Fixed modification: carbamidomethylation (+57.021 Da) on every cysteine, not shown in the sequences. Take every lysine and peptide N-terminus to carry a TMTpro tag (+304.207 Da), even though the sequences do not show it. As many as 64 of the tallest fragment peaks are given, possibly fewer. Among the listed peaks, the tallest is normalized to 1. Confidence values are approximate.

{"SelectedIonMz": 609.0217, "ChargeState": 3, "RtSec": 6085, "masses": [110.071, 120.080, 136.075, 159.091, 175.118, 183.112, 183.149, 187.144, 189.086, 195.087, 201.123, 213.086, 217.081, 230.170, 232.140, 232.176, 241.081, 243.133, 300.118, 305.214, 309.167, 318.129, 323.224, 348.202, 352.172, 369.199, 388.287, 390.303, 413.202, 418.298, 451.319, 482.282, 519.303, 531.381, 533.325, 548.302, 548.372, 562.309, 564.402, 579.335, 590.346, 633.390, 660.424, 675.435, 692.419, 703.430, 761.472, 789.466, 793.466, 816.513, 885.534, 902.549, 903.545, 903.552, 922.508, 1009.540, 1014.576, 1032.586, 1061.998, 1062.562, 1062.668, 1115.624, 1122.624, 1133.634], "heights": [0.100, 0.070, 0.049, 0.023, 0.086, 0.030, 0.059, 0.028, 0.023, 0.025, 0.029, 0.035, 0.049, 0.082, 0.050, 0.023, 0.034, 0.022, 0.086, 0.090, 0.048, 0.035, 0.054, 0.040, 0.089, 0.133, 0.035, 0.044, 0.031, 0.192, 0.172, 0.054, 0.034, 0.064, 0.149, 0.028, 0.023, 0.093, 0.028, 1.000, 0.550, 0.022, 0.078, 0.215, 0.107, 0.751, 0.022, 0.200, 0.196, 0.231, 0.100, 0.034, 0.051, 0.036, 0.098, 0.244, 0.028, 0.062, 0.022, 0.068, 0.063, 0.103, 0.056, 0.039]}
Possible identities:
#1 LDGILSETIPIHGR (prob. 0.99)
Formula: C75[13C]7H138N20[15N]2O24; Monoisotopic mass: 1824.0430 Da; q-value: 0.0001; Protein: Terminal nucleotidyltransferase 5A (Tent5a, D3Z5S8); Species: Mus musculus; Neutral mass: 1824.043 Da
Interpreted peaks:
ion	m/z
y5	579.335
b4	703.430
b3	590.346
y9	1009.540
b5	816.513
a4	675.435
y7	793.466
b1	418.298
b2	533.325
y3	369.199
y6	692.419
b8-H2O	1115.624
Imm-H	110.071
b6-H2O	885.534
y8	922.508
y5-NH3	562.309
tag ion	305.214
y3-NH3	352.172
y1	175.118
int. SET-H2O	300.118
b7	1032.586
y10	1122.624
y4	482.282
b6	903.545
y2	232.140
int. SE	217.081
a1	390.303
int. PIH	348.202
b8	1133.634
int. SET	318.129
int. LS-H2O	183.112
int. LS	201.123
b7-H2O	1014.576
int. HG	195.087
int. SE-CO	189.086

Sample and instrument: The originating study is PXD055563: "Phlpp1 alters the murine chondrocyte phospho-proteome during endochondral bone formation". The material is from Mus musculus. Recorded for this sample: material: chondrocytes; extract: total protein (unenriched); fraction: 10. Proteolytic enzyme: trypsin. Run on Orbitrap Fusion Lumos.